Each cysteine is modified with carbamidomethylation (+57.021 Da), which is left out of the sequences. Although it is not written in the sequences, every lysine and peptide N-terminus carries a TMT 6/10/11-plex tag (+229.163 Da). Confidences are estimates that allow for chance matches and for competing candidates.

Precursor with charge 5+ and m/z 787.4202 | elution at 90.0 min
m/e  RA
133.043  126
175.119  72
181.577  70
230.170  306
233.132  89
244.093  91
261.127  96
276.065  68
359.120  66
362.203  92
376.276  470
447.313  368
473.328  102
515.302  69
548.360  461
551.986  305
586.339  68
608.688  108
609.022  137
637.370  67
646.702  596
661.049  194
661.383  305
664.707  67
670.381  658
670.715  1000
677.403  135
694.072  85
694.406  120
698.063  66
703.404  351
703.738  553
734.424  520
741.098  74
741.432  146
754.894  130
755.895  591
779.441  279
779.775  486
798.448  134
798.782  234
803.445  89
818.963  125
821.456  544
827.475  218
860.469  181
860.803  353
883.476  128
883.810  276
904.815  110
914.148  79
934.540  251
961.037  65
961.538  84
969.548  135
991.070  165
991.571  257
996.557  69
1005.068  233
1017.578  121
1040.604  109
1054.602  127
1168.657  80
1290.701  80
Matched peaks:
- 133.043: imm. C(cam)
- 230.170: tag ion
- 233.132: int(IM[Oxidation]-CO)
- 244.093: int(DGA)
- 261.127: int(IM[Oxidation])
- 276.065: int(DC)
- 359.120: int(DGAD)
- 376.276: y1+
- 447.313: y2+
- 548.360: y3+
- 551.986: b11+++
- 608.688: b13+++
- 609.022: b13+++ isotope
- 646.702: b14+++
- 670.381: b15+++
- 670.715: b15+++ isotope
- 677.403: y4+
- 703.404: b16+++
- 703.738: b16+++ isotope
- 734.424: y5+
- 741.098: b17+++
- 741.432: b17+++ isotope
- 779.441: b18+++
- 779.775: b18+++ isotope
- 798.448: b19+++
- 798.782: b19+++ isotope
- 803.445: y6-H2O+
- 818.963: b11-NH3++
- 821.456: y6+
- 827.475: b11++
- 860.469: b21+++
- 860.803: b21+++ isotope
- 934.540: y7+
- 961.037: b14-NH3++
- 961.538: b14-NH3++ isotope
- 969.548: b14++
- 996.557: b15-NH3++
- 1005.068: b15++
- 1017.578: y8-CH4SO+
- 1054.602: b16++
- 1168.657: b18++
Call: KPRPTRAEGSDVANAVLDGADCIM[Oxidation]LSGETAK (near certain, 99%)
Modifications: oxidation on M24
Chemical formula: C157[13C]12H285N44[15N]3O55S2
Theoretical neutral mass: 3932.0704 Da
Precursor mass error: -1.5 ppm
Share of listed intensity explained: 76%
Bond coverage: 16 of 30
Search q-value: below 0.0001
Protein match: Pyruvate kinase PKM (Pkm, P52480)
Residues: 337-367
Organism: Mus musculus

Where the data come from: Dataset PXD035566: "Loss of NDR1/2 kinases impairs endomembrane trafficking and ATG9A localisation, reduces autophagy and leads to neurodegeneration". Sample origin: Mus musculus. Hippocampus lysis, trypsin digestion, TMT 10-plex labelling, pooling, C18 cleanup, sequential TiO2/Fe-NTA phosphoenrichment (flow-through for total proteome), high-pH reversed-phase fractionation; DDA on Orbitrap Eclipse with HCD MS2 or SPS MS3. Protease used: trypsin. How were the spectra acquired? On Orbitrap Eclipse, using HCD.